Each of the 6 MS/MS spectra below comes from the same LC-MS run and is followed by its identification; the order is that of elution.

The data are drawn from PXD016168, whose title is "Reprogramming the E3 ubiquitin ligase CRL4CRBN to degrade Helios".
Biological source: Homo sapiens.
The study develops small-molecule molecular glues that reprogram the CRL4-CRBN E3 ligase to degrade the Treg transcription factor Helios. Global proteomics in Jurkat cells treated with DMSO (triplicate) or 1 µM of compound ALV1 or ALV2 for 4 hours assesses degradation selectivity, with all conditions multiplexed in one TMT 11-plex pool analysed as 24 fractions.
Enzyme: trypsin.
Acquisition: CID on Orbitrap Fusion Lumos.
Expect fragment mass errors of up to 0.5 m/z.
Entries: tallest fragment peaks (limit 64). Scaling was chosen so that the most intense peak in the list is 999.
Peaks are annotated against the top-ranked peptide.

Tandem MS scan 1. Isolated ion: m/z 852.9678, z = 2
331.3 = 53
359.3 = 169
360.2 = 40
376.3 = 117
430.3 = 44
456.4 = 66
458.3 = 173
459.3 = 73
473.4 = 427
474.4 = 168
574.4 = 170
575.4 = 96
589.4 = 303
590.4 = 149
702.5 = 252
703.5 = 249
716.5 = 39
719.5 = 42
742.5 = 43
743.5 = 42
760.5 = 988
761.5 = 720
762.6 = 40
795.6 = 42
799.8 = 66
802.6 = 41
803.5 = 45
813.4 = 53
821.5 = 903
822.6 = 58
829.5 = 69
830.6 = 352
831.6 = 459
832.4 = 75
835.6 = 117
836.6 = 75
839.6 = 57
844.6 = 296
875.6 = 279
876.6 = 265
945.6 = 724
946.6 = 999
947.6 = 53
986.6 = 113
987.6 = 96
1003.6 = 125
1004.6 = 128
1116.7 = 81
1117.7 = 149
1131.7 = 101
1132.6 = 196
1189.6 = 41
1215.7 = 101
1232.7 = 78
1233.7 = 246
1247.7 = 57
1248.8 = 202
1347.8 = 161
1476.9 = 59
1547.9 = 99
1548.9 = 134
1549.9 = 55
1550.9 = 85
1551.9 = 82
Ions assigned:
ion	m/z
y1	376.3
y2	473.4
y3	574.4
y4	703.5
y5	760.5
y6	875.6
y7	1003.6
y8	1116.7
y9	1247.7
b1	359.3
b2	458.3
b3	589.4
b4	702.5
b5	830.6
b6	945.6
b8	1131.7
b9	1232.7
y2-NH3	456.4
y5-H2O	742.5
y7-NH3	986.6
b5-NH3	813.4
b9-NH3	1215.7
a1	331.3
a2	430.3
a5	802.6
b1 M+1	360.2
b2 M+1	459.3
y2 M+1	474.4
b3 M+1	590.4
Sequences that fit:
- (+229.16)-EVMLQN(+0.98)GETPK(+229.16) (confidence 0.99)

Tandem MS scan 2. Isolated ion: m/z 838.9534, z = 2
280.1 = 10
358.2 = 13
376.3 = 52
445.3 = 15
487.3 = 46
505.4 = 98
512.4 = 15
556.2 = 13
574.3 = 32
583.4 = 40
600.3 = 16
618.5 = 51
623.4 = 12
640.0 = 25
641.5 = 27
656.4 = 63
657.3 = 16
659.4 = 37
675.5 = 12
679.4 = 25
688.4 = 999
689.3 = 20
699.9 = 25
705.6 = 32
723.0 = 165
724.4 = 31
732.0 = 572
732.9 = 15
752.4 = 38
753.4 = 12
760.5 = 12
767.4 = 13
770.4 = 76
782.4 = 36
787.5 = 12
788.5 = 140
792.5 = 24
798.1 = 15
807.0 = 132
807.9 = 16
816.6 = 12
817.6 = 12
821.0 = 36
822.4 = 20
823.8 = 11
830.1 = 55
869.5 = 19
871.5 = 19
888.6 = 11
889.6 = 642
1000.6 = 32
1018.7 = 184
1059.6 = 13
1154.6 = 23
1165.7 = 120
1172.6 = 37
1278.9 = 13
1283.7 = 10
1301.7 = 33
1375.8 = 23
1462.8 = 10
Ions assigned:
ion	m/z
y1	376.3
y2	505.4
y3	618.5
y4	705.6
y5	792.5
y6	889.6
y7	1018.7
y8	1165.7
y8++	583.4
y9++	640.0
y10	1375.8
y10++	688.4
y11++	732.0
y12++	782.4
b6	659.4
b7	788.5
b10	1059.6
b11	1172.6
b12	1301.7
y7-H2O	1000.6
y10-H2O++	679.4
y11-H2O++	723.0
b6-H2O	641.5
b7-H2O	770.4
b11-H2O	1154.6
b12-H2O	1283.7
precursor-H2O++	830.1
Sequences that fit:
- ITSPLM(+15.99)EPSSIEK(+229.16) (confidence 0.99)

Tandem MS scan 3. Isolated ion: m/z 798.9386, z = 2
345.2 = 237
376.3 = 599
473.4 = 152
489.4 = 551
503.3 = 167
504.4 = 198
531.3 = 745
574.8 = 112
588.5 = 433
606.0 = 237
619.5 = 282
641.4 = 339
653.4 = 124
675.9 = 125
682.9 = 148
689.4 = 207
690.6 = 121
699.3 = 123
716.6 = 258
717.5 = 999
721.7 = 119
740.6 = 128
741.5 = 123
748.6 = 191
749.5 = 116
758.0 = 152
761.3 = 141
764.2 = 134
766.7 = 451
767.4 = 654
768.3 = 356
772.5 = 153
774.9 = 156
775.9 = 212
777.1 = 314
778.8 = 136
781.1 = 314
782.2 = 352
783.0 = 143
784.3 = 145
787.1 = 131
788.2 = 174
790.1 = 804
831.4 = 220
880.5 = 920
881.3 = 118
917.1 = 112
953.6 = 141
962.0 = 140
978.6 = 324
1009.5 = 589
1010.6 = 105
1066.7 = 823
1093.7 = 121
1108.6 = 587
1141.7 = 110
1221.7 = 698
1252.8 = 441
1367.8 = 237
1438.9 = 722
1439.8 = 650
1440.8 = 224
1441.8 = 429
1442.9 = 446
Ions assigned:
ion	m/z
y1	376.3
y2	489.4
y3	588.5
y4	717.5
y5	880.5
y6	1066.7
y8	1252.8
b1	345.2
b3	531.3
b6	1009.5
b7	1108.6
b8	1221.7
a3	503.3
a4	689.4
precursor-H2O++	790.1
b6 M+1	1010.6
Sequences that fit:
- (+229.16)-N(+0.98)GEWYEVLK(+229.16) (confidence 0.99)

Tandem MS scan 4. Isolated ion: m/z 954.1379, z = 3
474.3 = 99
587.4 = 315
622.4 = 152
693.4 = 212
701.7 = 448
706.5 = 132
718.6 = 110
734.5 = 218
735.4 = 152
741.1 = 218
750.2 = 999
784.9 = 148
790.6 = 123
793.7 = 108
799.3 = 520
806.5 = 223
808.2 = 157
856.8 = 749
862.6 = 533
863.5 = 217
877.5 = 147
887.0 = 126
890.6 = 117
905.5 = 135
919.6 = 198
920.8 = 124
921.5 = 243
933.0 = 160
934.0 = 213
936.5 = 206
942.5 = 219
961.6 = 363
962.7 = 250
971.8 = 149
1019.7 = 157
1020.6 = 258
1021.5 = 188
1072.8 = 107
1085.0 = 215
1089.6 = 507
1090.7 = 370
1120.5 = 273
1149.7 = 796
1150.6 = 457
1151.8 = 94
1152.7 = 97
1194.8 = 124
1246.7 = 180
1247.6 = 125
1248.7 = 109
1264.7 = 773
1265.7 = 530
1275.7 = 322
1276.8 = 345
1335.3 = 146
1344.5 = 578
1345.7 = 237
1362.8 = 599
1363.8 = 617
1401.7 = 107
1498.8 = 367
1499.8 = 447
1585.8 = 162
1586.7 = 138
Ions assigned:
ion	m/z
y6	622.4
y7	693.4
y8	806.5
y9	919.6
y10	1020.6
y11	1149.7
y12	1264.7
y13	1401.7
y13++	701.7
y14	1498.8
y14++	750.2
y15	1585.8
y15++	793.7
b2	474.3
b3	587.4
b4	734.5
b5	862.6
b6	961.6
b7	1089.6
b8	1275.7
b9	1362.8
b11++	799.3
b12++	856.8
b14++	971.8
b16++	1085.0
b17++	1120.5
y12-H2O	1246.7
y14-H2O++	741.1
y16-H2O++	877.5
b5 M+1	863.5
y9 M+1	920.8
b6 M+1	962.7
y10 M+1	1021.5
b7 M+1	1090.7
y11 M+1	1150.6
y12-H2O M+1	1247.6
y12 M+1	1265.7
b9 M+1	1363.8
y15 M+1	1586.7
Sequences that fit:
- (+229.16)-DEIFQVQWSPHN(+0.98)ETILASSGTDR (confidence 0.98)

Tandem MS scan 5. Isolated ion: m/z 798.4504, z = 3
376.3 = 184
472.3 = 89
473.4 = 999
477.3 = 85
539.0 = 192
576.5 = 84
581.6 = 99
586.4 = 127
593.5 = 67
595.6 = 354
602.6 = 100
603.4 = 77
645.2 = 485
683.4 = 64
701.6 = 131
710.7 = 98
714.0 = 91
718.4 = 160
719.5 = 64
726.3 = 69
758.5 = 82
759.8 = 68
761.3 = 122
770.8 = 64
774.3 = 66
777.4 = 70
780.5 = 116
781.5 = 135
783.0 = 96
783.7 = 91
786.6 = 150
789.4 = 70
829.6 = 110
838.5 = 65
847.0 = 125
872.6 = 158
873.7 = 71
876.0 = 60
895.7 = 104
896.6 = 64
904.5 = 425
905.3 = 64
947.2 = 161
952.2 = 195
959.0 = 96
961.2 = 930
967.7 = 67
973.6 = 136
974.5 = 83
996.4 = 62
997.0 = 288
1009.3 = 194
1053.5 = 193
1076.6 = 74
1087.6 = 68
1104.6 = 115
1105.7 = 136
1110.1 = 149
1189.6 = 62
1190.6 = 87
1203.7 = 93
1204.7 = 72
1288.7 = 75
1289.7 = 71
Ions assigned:
ion	m/z
y1	376.3
y2	473.4
y3	586.4
y4	701.6
y5	829.6
y9++	581.6
y11++	714.0
b9	967.7
b17++	904.5
b18++	961.2
b17-H2O++	895.7
b18-H2O++	952.2
y10++ or b12++	645.2
b15++ or y13-H2O++	783.0
b16++ or y14-H2O++	847.0
y8 or b10	1104.6
Sequences that fit:
- EILTLLQGVHQGAGFQDIPK(+229.16) (confidence 0.99)

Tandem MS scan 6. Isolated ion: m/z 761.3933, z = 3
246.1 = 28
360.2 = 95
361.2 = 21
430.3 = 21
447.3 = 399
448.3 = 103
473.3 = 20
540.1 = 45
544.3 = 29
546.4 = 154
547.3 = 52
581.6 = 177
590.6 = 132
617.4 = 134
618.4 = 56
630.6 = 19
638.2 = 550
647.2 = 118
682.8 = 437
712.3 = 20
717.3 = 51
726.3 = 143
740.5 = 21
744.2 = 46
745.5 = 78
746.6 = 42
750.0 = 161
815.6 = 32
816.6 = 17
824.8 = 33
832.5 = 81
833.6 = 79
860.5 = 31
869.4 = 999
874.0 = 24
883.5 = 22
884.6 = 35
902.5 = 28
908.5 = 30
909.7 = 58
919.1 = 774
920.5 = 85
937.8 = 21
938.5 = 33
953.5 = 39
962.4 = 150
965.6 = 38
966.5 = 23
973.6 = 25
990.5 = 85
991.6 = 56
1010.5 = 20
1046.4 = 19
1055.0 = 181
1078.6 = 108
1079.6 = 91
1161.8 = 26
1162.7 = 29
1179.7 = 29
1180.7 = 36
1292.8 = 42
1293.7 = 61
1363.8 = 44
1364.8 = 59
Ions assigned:
ion	m/z
y2	246.1
y3	360.2
y4	447.3
y5	546.4
y6	617.4
y7	745.5
y8	832.5
y10	990.5
y17++	884.6
b6	908.5
b7	965.6
b8	1078.6
b9	1179.7
b9++	590.6
b10	1292.8
b10++	647.2
b11	1363.8
b11++	682.8
b12++	726.3
b15++	869.4
y4-NH3	430.3
y9-NH3	902.5
b9-NH3	1162.7
b10-H2O++	638.2
b17++ or y19-NH3++	962.4
y3 M+1	361.2
y4 M+1	448.3
y5 M+1	547.3
y6 M+1	618.4
y7 M+1	746.6
b7 M+1	966.5
y10 M+1	991.6
b8 M+1	1079.6
Sequences that fit:
- (+229.16)-LGN(+0.98)DFMGITLASSQAVSNAR (confidence 0.90)